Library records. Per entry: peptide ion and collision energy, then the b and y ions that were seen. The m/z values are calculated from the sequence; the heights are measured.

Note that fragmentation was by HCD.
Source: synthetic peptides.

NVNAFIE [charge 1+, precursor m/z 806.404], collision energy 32
148.0604	20	y1
214.1186	719	b2
261.1445	80	y2
328.1616	599	b3
399.1987	999	b4
408.2129	30	y3
546.2671	240	b5
659.3511	60	b6

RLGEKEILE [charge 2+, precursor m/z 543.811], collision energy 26
148.0604	100	y1
261.1445	500	y2
270.1924	30	b2
292.6794	20	b5++
357.2007	80	b6++
374.2286	40	y3
413.7427	529	b7++
470.2847	999	b8++
503.2711	20	y4
584.3515	120	b5
631.3661	20	y5
713.3940	320	b6
826.4781	599	b7
939.5622	70	b8

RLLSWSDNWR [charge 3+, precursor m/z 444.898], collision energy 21
175.1190	70	y1
270.1924	60	b2
295.6377	50	y4++
328.6976	190	b5++
339.1537	250	y5++
361.1983	120	y2
372.2136	30	b6++
383.2765	360	b3
432.1934	80	y6++
470.3085	819	b4
475.2412	300	y3
590.2681	669	y4
656.3879	420	b5
677.3002	999	y5
743.4199	70	b6
858.4468	40	b7
863.3795	60	y6